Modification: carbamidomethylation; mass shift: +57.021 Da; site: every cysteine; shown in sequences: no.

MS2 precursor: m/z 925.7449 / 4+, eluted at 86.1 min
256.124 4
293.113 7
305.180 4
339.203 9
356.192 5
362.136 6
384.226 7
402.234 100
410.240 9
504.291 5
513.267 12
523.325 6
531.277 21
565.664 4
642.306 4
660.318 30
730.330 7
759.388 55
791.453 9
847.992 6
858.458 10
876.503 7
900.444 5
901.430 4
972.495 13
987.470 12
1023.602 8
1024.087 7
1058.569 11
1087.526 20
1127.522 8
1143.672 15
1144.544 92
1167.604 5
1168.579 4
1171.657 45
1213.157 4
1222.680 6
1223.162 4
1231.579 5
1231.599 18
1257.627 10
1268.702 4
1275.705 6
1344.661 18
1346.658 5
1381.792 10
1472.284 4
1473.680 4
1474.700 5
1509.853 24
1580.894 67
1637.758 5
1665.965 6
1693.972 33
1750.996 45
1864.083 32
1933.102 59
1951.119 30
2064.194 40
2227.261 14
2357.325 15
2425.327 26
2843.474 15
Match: SFLKRPGSANIPIQAIGLSLYESLGDNVVEEPGTK (0.99)
Chemical formula: C165H267N43O53; Share of listed intensity explained: 82%; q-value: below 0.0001; Organism: Sordaria macrospora; Residues whose order the peaks leave open: S1-N10, G33-K35
Fragment assignments: y4 at 402.23; y11 at 1144.54; b15 at 1580.89; b19-18 at 1933.10; y7 at 759.39; b11 at 1171.66; b17 at 1751.00; b20 at 2064.19; b16 at 1693.97; b18 at 1864.08; b19 at 1951.12; y6 at 660.32; b23-18 at 2425.33; b14 at 1509.85; y5 at 531.28; y10 at 1087.53; y13 at 1344.66; b21 at 2227.26; y9 at 972.50; y5-18 at 513.27; b10 at 1058.57; y12 at 1257.63; b13 at 1381.79; y8 at 858.46; internal-PIQA at 410.24; internal-PIQ at 339.20; y11-17 at 1127.52; b20-18^2 at 1023.60; internal-YE at 293.11; y4-18 at 384.23; b20-17^2 at 1024.09; internal-PIQAI at 523.33; y6-18 at 642.31; y3 at 305.18; b12 at 1268.70; b23-18^2 at 1213.16

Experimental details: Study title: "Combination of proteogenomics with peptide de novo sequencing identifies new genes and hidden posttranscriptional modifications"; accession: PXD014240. The specimen is from Sordaria macrospora. Sample conditions: strain: R19027 (wild type); genotype: wild type; genome: PRJNA391581; material: mycelium; time: 7 days; medium: BMM liquid medium; method: trypsin digestion, pH 8. Protease for the digest: trypsin.